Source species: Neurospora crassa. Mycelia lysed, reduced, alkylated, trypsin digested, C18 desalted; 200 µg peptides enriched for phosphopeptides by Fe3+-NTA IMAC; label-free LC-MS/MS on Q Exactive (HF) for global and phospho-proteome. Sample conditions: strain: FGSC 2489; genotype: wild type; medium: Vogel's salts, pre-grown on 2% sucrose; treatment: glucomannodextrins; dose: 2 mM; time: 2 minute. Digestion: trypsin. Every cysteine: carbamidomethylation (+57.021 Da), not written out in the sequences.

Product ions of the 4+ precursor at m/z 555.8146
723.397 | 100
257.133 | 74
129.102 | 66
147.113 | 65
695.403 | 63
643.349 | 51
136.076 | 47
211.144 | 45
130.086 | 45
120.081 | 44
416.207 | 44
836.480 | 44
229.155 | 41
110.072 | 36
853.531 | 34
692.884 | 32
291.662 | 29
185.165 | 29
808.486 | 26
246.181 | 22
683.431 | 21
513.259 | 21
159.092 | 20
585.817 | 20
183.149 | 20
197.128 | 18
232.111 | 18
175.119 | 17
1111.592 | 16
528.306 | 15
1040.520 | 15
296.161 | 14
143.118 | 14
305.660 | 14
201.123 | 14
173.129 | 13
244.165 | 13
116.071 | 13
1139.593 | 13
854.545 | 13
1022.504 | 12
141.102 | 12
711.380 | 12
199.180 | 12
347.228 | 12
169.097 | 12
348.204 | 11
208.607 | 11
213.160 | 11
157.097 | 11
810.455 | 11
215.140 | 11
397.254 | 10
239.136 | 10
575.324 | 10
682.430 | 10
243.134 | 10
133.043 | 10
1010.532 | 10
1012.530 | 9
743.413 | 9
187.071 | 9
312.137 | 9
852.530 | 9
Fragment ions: none made
Call: no peptide assigned